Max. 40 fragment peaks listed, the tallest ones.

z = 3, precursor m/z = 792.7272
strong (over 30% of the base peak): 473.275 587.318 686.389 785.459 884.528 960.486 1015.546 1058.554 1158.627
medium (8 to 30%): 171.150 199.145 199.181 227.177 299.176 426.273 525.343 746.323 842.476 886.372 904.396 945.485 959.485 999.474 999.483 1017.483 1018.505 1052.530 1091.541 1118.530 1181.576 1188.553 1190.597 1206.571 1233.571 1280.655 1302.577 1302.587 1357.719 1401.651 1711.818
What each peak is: y8 at 884.53; y7 at 785.46; y6 at 686.39; y4 at 473.28; y5 at 587.32; b8 at 904.40; b6 at 746.32; b10 at 1118.53; b9-H2O at 999.47; b9 at 1017.48; b11 at 1233.57
Likeliest peptide: GH[Carbamidomethyl]FEAFGTLTDC[Carbamidomethyl]VVVVNPQTK
Est. probability: 0.40
Other possibilities: GHFE[Carbamidomethyl]AFGTLTDC[Carbamidomethyl]VVVVNPQTK - 0.15; [Carbamidomethyl]-GHFEAFGTLTDC[Carbamidomethyl]VVVVNPQTK - 0.05
The doubt is over which residue is modified.

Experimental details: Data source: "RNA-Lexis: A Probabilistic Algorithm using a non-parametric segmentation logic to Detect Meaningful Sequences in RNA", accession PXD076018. In terms of species, the sample is from Homo sapiens. The peptides result from digestion with trypsin. These spectra were measured on Orbitrap Exploris 480. Processing: isotope clusters collapsed and converted to charge 1; other peaks left as measured.